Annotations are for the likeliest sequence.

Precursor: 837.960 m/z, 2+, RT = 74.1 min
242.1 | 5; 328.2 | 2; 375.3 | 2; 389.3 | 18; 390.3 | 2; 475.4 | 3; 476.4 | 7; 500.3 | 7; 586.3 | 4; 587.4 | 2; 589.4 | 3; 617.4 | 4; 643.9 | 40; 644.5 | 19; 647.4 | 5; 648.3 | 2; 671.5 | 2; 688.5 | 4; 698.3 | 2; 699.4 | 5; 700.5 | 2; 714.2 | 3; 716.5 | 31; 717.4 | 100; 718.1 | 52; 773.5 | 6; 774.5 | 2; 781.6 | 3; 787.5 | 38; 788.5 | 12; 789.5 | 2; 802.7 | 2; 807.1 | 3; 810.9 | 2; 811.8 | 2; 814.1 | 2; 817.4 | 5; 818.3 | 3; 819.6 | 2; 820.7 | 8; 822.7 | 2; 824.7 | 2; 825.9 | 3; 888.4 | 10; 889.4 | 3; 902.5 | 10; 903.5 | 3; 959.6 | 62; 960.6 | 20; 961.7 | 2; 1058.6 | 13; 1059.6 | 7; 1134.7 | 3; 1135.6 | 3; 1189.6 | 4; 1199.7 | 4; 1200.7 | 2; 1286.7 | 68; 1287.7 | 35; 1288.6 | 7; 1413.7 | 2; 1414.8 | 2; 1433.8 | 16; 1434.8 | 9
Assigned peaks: 375.3 [y3+] | 476.4 [y4+] | 589.4 [y5+] | 787.5 [y7+] | 902.5 [y8+] | 959.6 [y9+] | 1058.6 [y10+] | 1189.6 [y11+] | 1286.7 [y12+] | 643.9 [y12++] | 1433.8 [y13+] | 717.4 [y13++] | 781.6 [y14++] | 242.1 [b2+] | 389.3 [b3+] | 617.4 [b5+] | 716.5 [b6+] | 773.5 [b7+] | 888.4 [b8+] | 1199.7 [b11+] | 586.3 [y11-H2O++] | 699.4 [b6-NH3+] | 688.5 [a6+] | 390.3 [b3+ M+1] | 700.5 [b6-NH3+ M+1] | 774.5 [b7+ M+1] | 788.5 [y7+ M+1] | 889.4 [b8+ M+1] | 903.5 [y8+ M+1] | 960.6 [y9+ M+1] | 1059.6 [y10+ M+1] | 1200.7 [b11+ M+1] | 1287.7 [y12+ M+1] | 1434.8 [y13+ M+1]
Assignment: LQFPMVGDPTLTISR (0.99)
PTMs: none
Elemental formula: C75H123N19O22S
Bonds covered: 11 of 14
Residues the ladder does not order: P9-T10, I13-R15

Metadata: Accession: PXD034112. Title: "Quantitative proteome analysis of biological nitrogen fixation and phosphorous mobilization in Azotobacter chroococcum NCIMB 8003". Sample conditions: organism: Azotobacter chroococcum; strain: NCIMB 8003; material: cells. Cleavage enzyme: trypsin. Precursors were fragmented using CID; instrument: Orbitrap Fusion. Fragment tolerance: 0.5 m/z.